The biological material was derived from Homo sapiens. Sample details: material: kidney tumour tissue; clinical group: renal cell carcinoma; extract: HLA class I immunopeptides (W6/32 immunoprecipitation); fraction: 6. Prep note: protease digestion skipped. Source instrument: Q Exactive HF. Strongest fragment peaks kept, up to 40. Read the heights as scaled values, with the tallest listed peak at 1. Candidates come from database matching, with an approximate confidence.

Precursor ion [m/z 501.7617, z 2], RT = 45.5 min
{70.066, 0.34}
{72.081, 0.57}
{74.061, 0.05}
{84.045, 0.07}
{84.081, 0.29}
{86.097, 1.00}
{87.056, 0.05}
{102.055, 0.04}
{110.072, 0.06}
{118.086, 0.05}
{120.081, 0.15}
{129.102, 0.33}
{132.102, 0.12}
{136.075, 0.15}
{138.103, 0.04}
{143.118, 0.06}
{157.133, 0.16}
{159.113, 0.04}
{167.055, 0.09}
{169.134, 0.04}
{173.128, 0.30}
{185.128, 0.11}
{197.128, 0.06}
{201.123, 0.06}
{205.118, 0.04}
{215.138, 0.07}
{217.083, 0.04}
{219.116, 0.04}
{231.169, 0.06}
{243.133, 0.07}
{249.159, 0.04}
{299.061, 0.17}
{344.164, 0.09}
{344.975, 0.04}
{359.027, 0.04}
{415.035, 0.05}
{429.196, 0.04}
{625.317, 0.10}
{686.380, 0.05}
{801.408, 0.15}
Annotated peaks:
- 70.07: immonium P
- 72.08: immonium V
- 84.05: immonium E-H2O
- 86.10: immonium L/I
- 102.06: immonium E
- 132.10: y1
- 169.13: internal-PV-CO
- 197.13: internal-PV
- 215.14: a2
- 231.17: y2
- 243.13: b2
- 344.16: internal-PVM(ox)
- 429.20: b4
- 625.32: b6
Candidates, best first:
1. IEADPVM(ox)VL, probability 99%
Mods: oxidation on M7; Chemical formula: C44H75N9O15S; Calculated mass: 1001.5103 Da; Mass error: -1.5 ppm; Taxon: Homo sapiens; Residues the ladder does not order: I1-E2, A3-D4, P5-V6